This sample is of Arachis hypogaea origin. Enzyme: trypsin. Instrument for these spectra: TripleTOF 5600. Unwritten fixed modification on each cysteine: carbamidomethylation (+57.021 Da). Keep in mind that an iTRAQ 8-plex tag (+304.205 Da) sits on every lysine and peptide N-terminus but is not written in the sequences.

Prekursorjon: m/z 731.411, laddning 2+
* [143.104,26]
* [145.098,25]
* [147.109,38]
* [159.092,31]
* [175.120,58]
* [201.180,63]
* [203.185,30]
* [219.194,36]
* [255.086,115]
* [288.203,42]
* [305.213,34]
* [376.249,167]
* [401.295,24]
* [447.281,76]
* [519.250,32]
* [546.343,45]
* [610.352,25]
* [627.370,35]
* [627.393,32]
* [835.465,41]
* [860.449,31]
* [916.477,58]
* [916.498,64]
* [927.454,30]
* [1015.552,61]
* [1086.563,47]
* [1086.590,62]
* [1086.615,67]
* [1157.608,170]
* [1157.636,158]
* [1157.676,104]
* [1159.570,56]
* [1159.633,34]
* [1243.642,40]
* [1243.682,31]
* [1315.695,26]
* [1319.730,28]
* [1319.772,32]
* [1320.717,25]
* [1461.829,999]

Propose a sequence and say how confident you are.
AAVSAMPELLR
Match confidence: almost certain, 99%

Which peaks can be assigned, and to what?
y_1: 175.120
y_2: 288.203
y_5: 627.393
y_8: 916.498
y_9: 1015.552
y_10: 1086.590
b_1: 376.249
b_2: 447.281
b_6: 835.465
y_5-17: 610.352
intact tag: 305.213

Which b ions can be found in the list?
b1, b2 and b6.

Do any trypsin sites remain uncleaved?
The peptide contains none.

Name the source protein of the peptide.
Mitogen-activated protein kinase (Ahy_B03g061716, A0A444ZRX3), residues 688 to 698 (other genes whose proteins hold it: 4).

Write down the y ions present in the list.
y1, y2, y5, y8, y9 and y10.